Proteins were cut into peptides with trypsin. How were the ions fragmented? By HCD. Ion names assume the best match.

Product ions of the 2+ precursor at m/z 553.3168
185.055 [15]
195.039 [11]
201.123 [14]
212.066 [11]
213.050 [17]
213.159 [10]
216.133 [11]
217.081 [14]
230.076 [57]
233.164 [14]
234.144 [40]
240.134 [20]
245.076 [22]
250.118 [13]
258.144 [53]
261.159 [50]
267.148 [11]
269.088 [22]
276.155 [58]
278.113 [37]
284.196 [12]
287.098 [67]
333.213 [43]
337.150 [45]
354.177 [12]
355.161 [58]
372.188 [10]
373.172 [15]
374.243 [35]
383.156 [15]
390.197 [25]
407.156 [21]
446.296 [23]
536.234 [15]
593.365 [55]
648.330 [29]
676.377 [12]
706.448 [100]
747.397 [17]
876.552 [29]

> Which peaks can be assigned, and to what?
234.144 = y2, 333.213 = y3, 446.296 = y4, 593.365 = y5, 706.448 = y6, 876.552 = y8, 230.076 = b2, 287.098 = b3, 216.133 = y2-H2O, 212.066 = b2-H2O, 213.050 = b2-NH3, 269.088 = b3-H2O, 383.156 = b4-NH3, 213.159 = int(IV), 233.164 = int(LF-CO), 261.159 = int(LF), 284.196 = int(GIL), 374.243 = int(ILF)

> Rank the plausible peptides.
DNGILFIVSK (99%)